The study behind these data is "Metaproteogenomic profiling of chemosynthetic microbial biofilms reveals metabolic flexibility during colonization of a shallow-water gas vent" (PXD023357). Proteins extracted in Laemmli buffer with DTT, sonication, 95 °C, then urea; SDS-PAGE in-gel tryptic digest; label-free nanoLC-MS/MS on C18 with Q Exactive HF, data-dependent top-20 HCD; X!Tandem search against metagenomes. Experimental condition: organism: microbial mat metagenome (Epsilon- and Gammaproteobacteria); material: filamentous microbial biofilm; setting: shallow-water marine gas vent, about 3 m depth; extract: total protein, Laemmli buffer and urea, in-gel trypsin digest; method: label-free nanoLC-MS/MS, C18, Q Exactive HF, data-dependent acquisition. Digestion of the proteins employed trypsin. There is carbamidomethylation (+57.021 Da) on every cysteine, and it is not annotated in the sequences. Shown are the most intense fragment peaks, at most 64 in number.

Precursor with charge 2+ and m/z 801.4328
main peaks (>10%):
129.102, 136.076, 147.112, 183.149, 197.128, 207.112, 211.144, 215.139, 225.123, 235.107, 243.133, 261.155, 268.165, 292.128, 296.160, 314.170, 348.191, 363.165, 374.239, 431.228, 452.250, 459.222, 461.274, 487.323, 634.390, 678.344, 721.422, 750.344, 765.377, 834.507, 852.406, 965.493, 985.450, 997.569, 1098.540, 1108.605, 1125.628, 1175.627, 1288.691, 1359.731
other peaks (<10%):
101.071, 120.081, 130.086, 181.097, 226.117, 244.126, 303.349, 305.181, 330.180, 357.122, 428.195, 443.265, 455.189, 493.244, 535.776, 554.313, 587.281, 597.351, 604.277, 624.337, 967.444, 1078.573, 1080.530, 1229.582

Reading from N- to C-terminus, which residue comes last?
Lysine, K.

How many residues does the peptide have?
13 amino acid residues.

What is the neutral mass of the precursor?
M = (m/z − 1.00728) × 2 = 1600.851 Da.

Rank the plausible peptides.
1. ELAYQYLSFLLNK, 0.99

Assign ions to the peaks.
215.139 [a2], 136.076 [immonium Y], 243.133 [b2], 997.569 [y8], 721.422 [y6], 314.170 [b3], 834.507 [y7], 261.155 [y2], 374.239 [y3], 292.128 [int. YQ], 207.112 [int. AY-CO], 487.323 [y4], 1125.628 [y9], 296.160 [b3-H2O], 1108.605 [y9-NH3], 348.191 [int. LAY], 634.390 [y5], 1288.691 [y10], 235.107 [int. AY], 225.123 [b2-H2O], 129.102 [y1-H2O], 459.222 [b4-H2O], 147.112 [y1], 461.274 [int. LSFL], 363.165 [int. AYQ], 750.344 [b6-H2O], 1359.731 [y11], 554.313 [y9-H2O^2], 101.071 [immonium Q], 120.081 [immonium F], 244.126 [y2-NH3], 455.189 [int. YQY], 587.281 [b5-H2O], 130.086 [y1-NH3]